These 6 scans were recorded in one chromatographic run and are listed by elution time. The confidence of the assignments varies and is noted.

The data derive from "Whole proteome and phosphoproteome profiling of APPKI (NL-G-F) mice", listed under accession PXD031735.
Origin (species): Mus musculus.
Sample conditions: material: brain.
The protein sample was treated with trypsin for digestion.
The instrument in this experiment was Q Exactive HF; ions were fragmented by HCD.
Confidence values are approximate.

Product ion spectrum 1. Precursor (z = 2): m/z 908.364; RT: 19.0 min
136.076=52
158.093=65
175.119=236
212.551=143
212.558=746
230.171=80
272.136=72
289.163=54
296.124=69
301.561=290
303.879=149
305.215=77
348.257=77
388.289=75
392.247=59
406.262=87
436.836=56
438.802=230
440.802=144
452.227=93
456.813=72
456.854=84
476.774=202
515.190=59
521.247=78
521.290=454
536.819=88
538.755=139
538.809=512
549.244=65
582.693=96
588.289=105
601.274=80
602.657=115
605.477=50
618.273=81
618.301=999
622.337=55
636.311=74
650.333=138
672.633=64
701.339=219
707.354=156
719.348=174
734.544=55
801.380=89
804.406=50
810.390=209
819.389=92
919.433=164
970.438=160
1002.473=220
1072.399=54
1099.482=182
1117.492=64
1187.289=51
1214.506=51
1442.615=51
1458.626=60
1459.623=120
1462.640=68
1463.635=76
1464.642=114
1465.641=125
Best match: (tmtpro)-TDEGPDT(ph)PS(ph)YNR
Estimated probability: 99%
Fragment annotation:
mz,ion
175.119,y1+
289.163,y2+
452.227,y3+
406.262,b1+
521.290,b2+
650.333,b3+
707.354,b4+
804.406,b5+
919.433,b6+
158.093,y1-NH3+
272.136,y2-NH3+
521.247,y4-H3PO4+
618.301,y5-H3PO4+
1002.473,b7-H3PO4+
622.337,a3+
136.076,Imm-Y
305.215,whole tag

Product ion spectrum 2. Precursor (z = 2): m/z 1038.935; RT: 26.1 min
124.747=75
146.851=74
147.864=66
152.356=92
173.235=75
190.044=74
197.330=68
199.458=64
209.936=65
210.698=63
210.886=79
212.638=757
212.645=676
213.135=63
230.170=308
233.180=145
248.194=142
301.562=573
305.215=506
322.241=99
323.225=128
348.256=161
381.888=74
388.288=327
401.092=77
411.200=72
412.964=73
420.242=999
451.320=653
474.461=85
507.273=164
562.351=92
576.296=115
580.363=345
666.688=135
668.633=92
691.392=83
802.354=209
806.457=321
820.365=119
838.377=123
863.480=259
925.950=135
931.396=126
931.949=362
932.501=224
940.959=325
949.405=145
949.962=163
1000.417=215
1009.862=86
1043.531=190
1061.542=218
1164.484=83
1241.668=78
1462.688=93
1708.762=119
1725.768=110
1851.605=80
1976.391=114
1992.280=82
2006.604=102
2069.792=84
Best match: (tmtpro)-DSS(ph)EDES(ph)GPEEK(tmtpro)
Estimated probability: 98%
Fragment annotation:
mz,ion
451.320,y1+
580.363,y2+
806.457,y4+
863.480,y5+
420.242,b1+
507.273,b2+
562.351,y2-H2O+
691.392,y3-H2O+
932.501,y6-H3PO4+
1061.542,y7-H3PO4+
576.296,b3-H3PO4+
820.365,b5-H3PO4+
949.405,b6-H3PO4+
305.215,whole tag

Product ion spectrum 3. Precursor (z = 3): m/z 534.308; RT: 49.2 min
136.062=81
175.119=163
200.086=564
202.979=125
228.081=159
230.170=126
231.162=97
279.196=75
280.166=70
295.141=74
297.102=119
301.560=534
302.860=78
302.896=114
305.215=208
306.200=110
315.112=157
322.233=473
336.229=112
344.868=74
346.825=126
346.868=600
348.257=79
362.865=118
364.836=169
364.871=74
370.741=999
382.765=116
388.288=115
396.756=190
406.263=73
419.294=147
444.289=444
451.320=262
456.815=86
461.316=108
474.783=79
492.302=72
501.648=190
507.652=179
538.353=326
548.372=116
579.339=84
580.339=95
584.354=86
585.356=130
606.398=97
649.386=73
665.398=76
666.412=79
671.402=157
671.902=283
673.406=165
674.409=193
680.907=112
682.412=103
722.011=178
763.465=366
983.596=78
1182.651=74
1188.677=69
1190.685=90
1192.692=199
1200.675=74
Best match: (tmtpro)-RPLS(ph)PQSK(tmtpro)
Estimated probability: 90%
Fragment annotation:
mz,ion
451.320,y1+
538.353,y2+
666.412,y3+
763.465,y4+
461.316,b1+
231.162,b1++
336.229,b3++
649.386,y3-NH3+
370.741,b4-H3PO4++
501.648,precursor-H3PO4+++
305.215,whole tag

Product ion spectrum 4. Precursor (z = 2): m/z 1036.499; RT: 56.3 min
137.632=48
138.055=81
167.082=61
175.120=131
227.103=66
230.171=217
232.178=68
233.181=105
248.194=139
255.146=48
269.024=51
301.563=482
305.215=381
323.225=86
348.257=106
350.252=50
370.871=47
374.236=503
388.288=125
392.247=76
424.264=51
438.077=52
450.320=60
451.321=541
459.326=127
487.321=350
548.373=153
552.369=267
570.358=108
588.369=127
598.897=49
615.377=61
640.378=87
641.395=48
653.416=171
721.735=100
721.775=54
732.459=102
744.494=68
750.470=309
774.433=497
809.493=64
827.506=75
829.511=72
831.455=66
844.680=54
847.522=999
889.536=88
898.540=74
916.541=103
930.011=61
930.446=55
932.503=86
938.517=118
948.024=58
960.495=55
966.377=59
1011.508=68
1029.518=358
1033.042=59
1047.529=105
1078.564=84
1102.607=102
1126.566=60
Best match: (tmtpro)-S(ph)ITADGES(ph)PPTTK(tmtpro)
Estimated probability: 85%
Competing matches: (tmtpro)-SIT(ph)ADGES(ph)PPTTK(tmtpro) [10%]
The doubt is over which residue is modified.
Fragment annotation (top candidate):
mz,ion
451.321,y1+
552.369,y2+
653.416,y3+
750.470,y4+
847.522,y5+
732.459,y4-H2O+
829.511,y5-H2O+
916.541,y6-H3PO4+
1102.607,y8-H3PO4+
487.321,b2-H3PO4+
588.369,b3-H3PO4+
774.433,b5-H3PO4+
831.455,b6-H3PO4+
960.495,b7-H3PO4+
305.215,whole tag

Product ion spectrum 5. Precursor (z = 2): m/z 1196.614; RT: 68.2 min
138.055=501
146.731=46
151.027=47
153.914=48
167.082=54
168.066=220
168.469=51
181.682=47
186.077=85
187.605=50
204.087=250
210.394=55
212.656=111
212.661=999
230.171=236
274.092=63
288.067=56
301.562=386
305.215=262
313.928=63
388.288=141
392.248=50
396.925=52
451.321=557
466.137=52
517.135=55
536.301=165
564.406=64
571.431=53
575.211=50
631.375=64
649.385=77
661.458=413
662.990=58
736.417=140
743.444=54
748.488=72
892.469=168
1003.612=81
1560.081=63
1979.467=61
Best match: (tmtpro)-SGSLSSS(ph)PSNTPSASPLK(tmtpro)
Estimated probability: 50%
Competing matches: (tmtpro)-SGSLSS(ph)SPSNTPSASPLK(tmtpro) [30%]; (tmtpro)-SGSLSSSPSNT(ph)PSASPLK(tmtpro) [10%]
The doubt is over which residue is modified.
Fragment annotation (top candidate):
mz,ion
451.321,y1+
564.406,y2+
661.458,y3+
748.488,y4+
1003.612,y7+
392.248,b1+
536.301,b3+
649.385,b4+
736.417,b5+
631.375,b4-H2O+
892.469,b7-H3PO4+
466.137,int(S(ph)PSN)
305.215,whole tag

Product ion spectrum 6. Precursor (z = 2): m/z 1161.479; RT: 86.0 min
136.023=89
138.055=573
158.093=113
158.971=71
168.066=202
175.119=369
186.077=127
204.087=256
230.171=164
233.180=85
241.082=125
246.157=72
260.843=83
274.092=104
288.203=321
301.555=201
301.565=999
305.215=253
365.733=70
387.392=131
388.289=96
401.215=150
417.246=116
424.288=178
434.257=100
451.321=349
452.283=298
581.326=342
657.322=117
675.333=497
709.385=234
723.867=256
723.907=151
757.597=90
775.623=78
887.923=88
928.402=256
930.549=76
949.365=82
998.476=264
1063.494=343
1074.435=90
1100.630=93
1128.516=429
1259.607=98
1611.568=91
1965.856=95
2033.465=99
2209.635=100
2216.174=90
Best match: (tmtpro)-FEQSSDS(ph)IS(ph)SDEEELR
Estimated probability: 40%
Competing matches: (tmtpro)-FEQSSDS(ph)ISS(ph)DEEELR [30%]; (tmtpro)-FEQSSDSIS(ph)S(ph)DEEELR [15%]
The doubt is over which residue is modified.
Fragment annotation (top candidate):
mz,ion
175.119,y1+
288.203,y2+
417.246,y3+
675.333,y5+
452.283,b1+
581.326,b2+
709.385,b3+
998.476,b6+
158.093,y1-NH3+
657.322,y5-H2O+
424.288,a1+
305.215,whole tag